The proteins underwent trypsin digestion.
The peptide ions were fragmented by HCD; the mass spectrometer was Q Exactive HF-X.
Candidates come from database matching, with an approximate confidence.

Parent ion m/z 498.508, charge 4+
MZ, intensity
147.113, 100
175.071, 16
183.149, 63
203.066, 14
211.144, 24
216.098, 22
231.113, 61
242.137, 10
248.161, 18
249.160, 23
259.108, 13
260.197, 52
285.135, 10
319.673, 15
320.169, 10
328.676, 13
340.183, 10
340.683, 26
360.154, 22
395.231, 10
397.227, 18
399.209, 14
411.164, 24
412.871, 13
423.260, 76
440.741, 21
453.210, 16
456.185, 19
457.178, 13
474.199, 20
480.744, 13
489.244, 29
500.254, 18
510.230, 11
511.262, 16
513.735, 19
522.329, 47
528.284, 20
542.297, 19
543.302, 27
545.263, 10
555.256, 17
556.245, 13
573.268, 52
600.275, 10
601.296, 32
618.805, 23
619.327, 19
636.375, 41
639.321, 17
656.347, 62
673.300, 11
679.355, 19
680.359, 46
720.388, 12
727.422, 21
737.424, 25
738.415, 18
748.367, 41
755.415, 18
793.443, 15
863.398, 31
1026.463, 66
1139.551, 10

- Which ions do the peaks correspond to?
  399.209: y3; 500.254: y4; 748.367: y6; 863.398: y7; 1026.463: y8; 513.735: y8²⁺; 1139.551: y9; 618.805: y10²⁺; 412.871: y10³⁺; 528.284: b5; 656.347: b6; 328.676: b6²⁺; 755.415: b7; 511.262: b5-NH3; 639.321: b6-NH3; 319.673: b6-H2O²⁺; 727.422: a7

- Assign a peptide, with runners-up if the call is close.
  QGRSVQVPIYDFTTHSR [high]
Likely interfering peptide: DSLHFFTK/2 at m/z 497.75, with 147.113: y1; 203.066: b2; 248.161: y2; 395.231: y3; 453.210: b4; 542.297: y4; 600.275: b5; 679.355: y5